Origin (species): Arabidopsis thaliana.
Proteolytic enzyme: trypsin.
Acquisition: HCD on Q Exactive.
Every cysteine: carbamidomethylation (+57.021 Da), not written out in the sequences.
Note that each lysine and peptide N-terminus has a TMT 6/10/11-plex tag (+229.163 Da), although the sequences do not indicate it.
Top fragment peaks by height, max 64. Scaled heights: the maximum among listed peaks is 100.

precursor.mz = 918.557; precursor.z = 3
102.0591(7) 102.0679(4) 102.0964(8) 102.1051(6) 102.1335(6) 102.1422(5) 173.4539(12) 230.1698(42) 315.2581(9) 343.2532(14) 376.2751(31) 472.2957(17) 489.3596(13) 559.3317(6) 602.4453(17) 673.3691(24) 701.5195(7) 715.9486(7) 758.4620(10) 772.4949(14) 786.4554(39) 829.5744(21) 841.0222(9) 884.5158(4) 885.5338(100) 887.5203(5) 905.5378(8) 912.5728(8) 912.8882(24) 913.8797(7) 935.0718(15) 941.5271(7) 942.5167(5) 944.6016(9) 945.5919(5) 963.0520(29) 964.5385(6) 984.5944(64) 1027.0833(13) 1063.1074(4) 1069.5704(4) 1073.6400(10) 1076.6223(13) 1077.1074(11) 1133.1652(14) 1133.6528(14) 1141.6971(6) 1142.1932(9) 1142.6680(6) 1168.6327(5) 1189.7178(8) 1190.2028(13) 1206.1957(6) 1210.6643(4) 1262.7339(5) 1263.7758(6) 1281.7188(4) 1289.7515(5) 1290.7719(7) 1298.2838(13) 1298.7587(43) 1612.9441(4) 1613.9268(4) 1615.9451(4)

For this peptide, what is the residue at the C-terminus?
Lysine [K].

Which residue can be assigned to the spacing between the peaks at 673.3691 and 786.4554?
For a gap of 113.0863, the match is leucine or isoleucine (L/I), with residue mass 113.0841.

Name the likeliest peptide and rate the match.
LESNIVVPEIKEDQVLIK, probability 99%

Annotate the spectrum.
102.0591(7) [unassigned] 102.0679(4) [unassigned] 102.0964(8) [unassigned] 102.1051(6) [unassigned] 102.1335(6) [unassigned] 102.1422(5) [unassigned] 173.4539(12) [unassigned] 230.1698(42) [cleaved tag] 315.2581(9) [a1+] 343.2532(14) [b1+] 376.2751(31) [y1+] 472.2957(17) [b2+] 489.3596(13) [y2+] 559.3317(6) [b3+] 602.4453(17) [y3+] 673.3691(24) [b4+] 701.5195(7) [y4+] 715.9486(7) [y8++] 758.4620(10) [a5+] 772.4949(14) [y9++] 786.4554(39) [b5+] 829.5744(21) [y5+] 841.0222(9) [b11++] 884.5158(4) [unassigned] 885.5338(100) [b6+] 887.5203(5) [unassigned] 905.5378(8) [b12++] 912.5728(8) [precursor-H2O+++] 912.8882(24) [precursor-NH3+++] 913.8797(7) [unassigned] 935.0718(15) [y12++] 941.5271(7) [unassigned] 942.5167(5) [unassigned] 944.6016(9) [y6+] 945.5919(5) [unassigned] 963.0520(29) [b13++] 964.5385(6) [unassigned] 984.5944(64) [b7+] 1027.0833(13) [b14++] 1063.1074(4) [unassigned] 1069.5704(4) [unassigned] 1073.6400(10) [y7+] 1076.6223(13) [b15++] 1077.1074(11) [unassigned] 1133.1652(14) [b16++] 1133.6528(14) [unassigned] 1141.6971(6) [y16++] 1142.1932(9) [y16++ 13C] 1142.6680(6) [unassigned] 1168.6327(5) [unassigned] 1189.7178(8) [b17++] 1190.2028(13) [unassigned] 1206.1957(6) [y17++] 1210.6643(4) [b9+] 1262.7339(5) [unassigned] 1263.7758(6) [unassigned] 1281.7188(4) [unassigned] 1289.7515(5) [unassigned] 1290.7719(7) [unassigned] 1298.2838(13) [unassigned] 1298.7587(43) [unassigned] 1612.9441(4) [unassigned] 1613.9268(4) [unassigned] 1615.9451(4) [unassigned]

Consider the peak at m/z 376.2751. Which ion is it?
m/z 376.2751 is identified as y1+, representing the last residue (K), charge 1+.

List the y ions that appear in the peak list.
y1, y2, y3, y4, y5, y6, y7, y8, y9, y12, y16 and y17.

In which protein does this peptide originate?
NADPH-dependent alkenal/one oxidoreductase, chloroplastic (AOR, Q9ZUC1), residues 94 to 111.

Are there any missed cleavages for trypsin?
Yes, 1; the enzyme did not cut after K11.